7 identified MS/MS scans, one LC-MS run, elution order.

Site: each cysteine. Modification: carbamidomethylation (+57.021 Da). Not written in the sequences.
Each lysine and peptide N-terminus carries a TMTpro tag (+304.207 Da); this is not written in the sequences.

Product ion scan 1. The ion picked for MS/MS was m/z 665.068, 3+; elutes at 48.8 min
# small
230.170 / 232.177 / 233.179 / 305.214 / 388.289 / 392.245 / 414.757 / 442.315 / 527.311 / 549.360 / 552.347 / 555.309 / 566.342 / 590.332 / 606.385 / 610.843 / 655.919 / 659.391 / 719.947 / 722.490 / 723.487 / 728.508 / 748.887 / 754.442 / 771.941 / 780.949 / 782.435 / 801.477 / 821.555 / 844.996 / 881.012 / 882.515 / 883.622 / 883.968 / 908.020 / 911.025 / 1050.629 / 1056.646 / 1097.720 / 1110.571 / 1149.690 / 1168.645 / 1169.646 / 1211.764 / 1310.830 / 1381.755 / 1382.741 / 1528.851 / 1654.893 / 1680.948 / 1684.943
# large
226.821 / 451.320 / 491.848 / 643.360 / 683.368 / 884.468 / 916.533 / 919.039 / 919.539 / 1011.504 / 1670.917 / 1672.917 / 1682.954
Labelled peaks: whole tag = 305.21; b(1) = 392.25; y(2)++ = 442.32; y(1) = 451.32; y(3)++ = 491.85; a(2) = 527.31; y(4)++ = 549.36; b(2) = 555.31; y(5)++ = 606.39; y(6)++ = 655.92; precursor-NH3+++ = 659.39; b(3) = 683.37; y(7)++ = 719.95; a(4) = 754.44; b(8)++ = 771.94; b(4) = 782.44; y(8)++ = 801.48; y(2) = 883.62; b(6) = 1011.50; y(4) = 1097.72; b(7) = 1110.57; y(5) = 1211.76; y(6) = 1310.83
Rank 1: SYQVNDVKK
Reliability: 0.99
Competing matches: none found
Modified residues: only the fixed ones
Residues the ladder does not order: none

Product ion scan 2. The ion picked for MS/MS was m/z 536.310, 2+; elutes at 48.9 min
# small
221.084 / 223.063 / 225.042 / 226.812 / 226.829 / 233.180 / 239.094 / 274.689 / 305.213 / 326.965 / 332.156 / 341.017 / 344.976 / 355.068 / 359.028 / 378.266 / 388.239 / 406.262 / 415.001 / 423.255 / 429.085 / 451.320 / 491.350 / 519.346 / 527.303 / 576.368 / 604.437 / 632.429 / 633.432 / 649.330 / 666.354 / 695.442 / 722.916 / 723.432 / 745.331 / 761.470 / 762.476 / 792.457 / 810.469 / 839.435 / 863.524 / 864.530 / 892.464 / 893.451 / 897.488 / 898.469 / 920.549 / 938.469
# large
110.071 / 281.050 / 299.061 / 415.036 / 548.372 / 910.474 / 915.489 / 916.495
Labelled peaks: whole tag = 305.21; y(3)-NH3 = 332.16; a(1) = 378.27; b(1) = 406.26; a(2) = 491.35; b(2) = 519.35; precursor-H2O++ = 527.30; a(3) = 548.37; b(3) = 576.37; y(6)-NH3 = 649.33; y(6) = 666.35; a(4) = 695.44; b(4) = 723.43; b(5)-H2O = 792.46; b(5) = 810.47; b(6) = 897.49
Rank 1: TIGFSSR
Reliability: 0.99
Competing matches: none found
Modified residues: only the fixed ones
Residues the ladder does not order: none

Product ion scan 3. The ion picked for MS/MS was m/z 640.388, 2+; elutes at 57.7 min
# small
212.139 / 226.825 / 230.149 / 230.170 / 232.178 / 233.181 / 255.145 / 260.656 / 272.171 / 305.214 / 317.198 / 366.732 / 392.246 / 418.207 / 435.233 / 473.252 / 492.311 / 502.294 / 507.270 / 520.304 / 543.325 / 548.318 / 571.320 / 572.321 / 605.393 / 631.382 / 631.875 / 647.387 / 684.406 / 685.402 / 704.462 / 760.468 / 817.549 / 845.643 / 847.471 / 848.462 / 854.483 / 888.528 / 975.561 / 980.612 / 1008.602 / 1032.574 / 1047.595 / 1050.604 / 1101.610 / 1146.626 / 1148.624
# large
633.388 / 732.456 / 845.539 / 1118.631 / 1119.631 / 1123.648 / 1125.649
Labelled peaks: y(2)-NH3 = 255.15; y(2) = 272.17; whole tag = 305.21; b(1) = 392.25; y(3)-NH3 = 418.21; y(3) = 435.23; a(2) = 492.31; b(2)-H2O = 502.29; b(2) = 520.30; y(4) = 548.32; a(3) = 605.39; precursor-H2O++ = 631.38; precursor-NH3++ = 631.88; b(3) = 633.39; y(5) = 647.39; a(4) = 704.46; b(4) = 732.46; y(6) = 760.47; a(5) = 817.55; b(5) = 845.54; y(7) = 888.53; a(6) = 980.61; b(6) = 1008.60
Rank 1: SQIVIYPR
Reliability: 0.99
Competing matches: none found
Modified residues: only the fixed ones
Residues the ladder does not order: P7-R8

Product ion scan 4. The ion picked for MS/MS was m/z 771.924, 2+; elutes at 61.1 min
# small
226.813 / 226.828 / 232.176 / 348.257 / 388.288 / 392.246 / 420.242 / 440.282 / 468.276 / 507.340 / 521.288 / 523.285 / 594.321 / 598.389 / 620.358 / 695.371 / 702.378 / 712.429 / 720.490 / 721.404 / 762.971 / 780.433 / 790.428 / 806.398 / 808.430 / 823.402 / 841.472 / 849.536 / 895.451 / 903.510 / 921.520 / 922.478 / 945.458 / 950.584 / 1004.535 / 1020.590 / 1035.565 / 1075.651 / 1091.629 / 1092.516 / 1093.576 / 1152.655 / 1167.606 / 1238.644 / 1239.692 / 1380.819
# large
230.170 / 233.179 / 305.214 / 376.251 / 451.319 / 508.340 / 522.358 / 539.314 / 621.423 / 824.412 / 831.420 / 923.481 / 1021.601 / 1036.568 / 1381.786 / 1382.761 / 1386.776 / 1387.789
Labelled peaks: whole tag = 305.21; a(1) = 348.26; b(1) = 376.25; y(1) = 451.32; b(2) = 539.31; y(2) = 598.39; b(3) = 702.38; y(3) = 712.43; b(4) = 831.42; y(4) = 841.47; b(5) = 945.46; y(5) = 1004.54; y(6) = 1167.61
Rank 1: AYYENFK
Reliability: 0.99
Competing matches: none found
Modified residues: only the fixed ones
Residues the ladder does not order: none
Another precursor seems to contribute: SMATEVIGK, 2+, precursor 772.45. Ions: y(2) = 508.34; b(2) = 523.29; b(3) = 594.32; y(3) = 621.42; b(4) = 695.37; y(4) = 720.49; b(5) = 824.41; y(5) = 849.54; b(6) = 923.48; y(6) = 950.58; b(7) = 1036.57; y(8) = 1152.66

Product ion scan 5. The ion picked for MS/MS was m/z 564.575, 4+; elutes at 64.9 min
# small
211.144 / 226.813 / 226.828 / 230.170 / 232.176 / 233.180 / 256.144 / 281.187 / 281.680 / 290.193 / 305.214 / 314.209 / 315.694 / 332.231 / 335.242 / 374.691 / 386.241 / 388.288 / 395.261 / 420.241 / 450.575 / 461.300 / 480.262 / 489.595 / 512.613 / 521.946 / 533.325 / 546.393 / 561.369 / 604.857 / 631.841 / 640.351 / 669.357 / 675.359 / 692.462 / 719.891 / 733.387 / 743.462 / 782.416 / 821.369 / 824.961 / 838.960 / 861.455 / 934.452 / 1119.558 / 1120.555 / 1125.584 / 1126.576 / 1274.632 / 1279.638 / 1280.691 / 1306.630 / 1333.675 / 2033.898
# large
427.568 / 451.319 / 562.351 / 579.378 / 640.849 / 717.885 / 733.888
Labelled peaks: LP internal = 211.14; y(2)-NH3++ = 281.68; y(2)++ = 290.19; whole tag = 305.21; y(4)++ = 395.26; b(1) = 420.24; b(8)+++ = 427.57; y(1) = 451.32; b(9)+++ = 489.60; b(10)+++ = 521.95; b(2) = 533.33; y(2)-H2O = 561.37; y(2)-NH3 = 562.35; y(2) = 579.38; b(8)-H2O++ = 631.84; b(8)++ = 640.85; y(3) = 692.46; b(9)++ = 733.89; b(4) = 743.46; b(10)++ = 782.42; b(11)++ = 838.96; b(8) = 1280.69
Rank 1: DLPIHREDWPIQK
Reliability: 0.99
Competing matches: none found
Modified residues: only the fixed ones
Residues the ladder does not order: P3-I4, H5-D8

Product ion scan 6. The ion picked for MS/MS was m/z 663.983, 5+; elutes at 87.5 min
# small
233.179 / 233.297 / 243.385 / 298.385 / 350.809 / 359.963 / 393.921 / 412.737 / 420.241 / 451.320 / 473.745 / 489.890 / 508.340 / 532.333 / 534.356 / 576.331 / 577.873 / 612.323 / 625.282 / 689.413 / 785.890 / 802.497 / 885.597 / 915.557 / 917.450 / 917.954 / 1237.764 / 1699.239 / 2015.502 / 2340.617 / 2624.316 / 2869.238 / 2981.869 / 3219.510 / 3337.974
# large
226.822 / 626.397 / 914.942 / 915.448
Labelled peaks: y(1) = 451.32; y(4)++ = 534.36; b(3) = 576.33; y(5)++ = 577.87; y(6)++ = 626.40; b(4) = 689.41; b(5) = 802.50
Rank 1: VGDILIDTTEVTFQVEPSPSKK
Reliability: 0.90
Competing matches: none found
Modified residues: only the fixed ones
Residues the ladder does not order: V1-D3, I6-E16, P19-K21

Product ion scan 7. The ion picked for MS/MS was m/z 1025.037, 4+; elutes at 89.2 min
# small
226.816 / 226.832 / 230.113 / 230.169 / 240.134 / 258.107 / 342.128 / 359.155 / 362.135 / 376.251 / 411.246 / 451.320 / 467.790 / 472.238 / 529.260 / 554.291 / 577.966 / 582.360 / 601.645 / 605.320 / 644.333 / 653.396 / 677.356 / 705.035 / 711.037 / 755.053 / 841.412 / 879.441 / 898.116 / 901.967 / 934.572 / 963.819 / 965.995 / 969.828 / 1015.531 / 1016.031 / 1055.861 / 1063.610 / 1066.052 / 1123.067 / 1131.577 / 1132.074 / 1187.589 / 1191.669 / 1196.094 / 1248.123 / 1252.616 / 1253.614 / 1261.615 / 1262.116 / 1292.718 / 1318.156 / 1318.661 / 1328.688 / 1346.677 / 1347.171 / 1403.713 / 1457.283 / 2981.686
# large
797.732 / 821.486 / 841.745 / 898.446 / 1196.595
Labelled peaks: TQ internal = 230.11; PAA internal = 240.13; QE internal = 258.11; TQE internal = 359.16; TME internal = 362.14; b(1) = 376.25; y(5)++ = 411.25; y(1) = 451.32; y(6)++ = 467.79; LTQE internal = 472.24; b(11)+++ = 554.29; b(12)+++ = 577.97; y(2) = 582.36; b(13)+++ = 601.65; b(4) = 605.32; b(14)+++ = 644.33; y(3) = 653.40; b(15)+++ = 677.36; b(16)+++ = 711.04; b(18)+++ = 797.73; y(5) = 821.49; b(19)+++ = 841.41; b(19)+++ M+1 = 841.75; b(21)+++ = 898.12; b(21)+++ M+1 = 898.45; b(13)++ = 901.97; y(6) = 934.57; b(14)++ = 966.00; b(15)++ = 1015.53; b(15)++ M+1 = 1016.03; y(7) = 1063.61; b(16)++ = 1066.05; b(17)-NH3++ = 1123.07; b(17)++ = 1131.58; b(17)++ M+1 = 1132.07; b(18)-NH3++ = 1187.59; y(8) = 1191.67; b(18)++ = 1196.09; b(18)++ M+1 = 1196.60; b(19)-H2O++ = 1252.62; b(19)++ = 1261.62; b(19)++ M+1 = 1262.12; y(9) = 1292.72; b(20)++ = 1318.16; b(20)++ M+1 = 1318.66; b(21)++ = 1346.68; b(21)++ M+1 = 1347.17
Rank 1: AGGDHGNKGEEAAQVTMEMIGLTQEIPAAMK
Reliability: 0.99
Competing matches: none found
Modified residues: only the fixed ones
Residues the ladder does not order: G2-D4, H5-E11, P27-A28

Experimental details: The biological material was derived from Bdellovibrio bacteriovorus HD100. Experimental condition: strain: HD100 and K-12 MG1655; material: cell pellet; genotype: wild type; medium: Ca/HEPES buffer. enzyme=trypsin. The spectra were recorded on Orbitrap Fusion Lumos.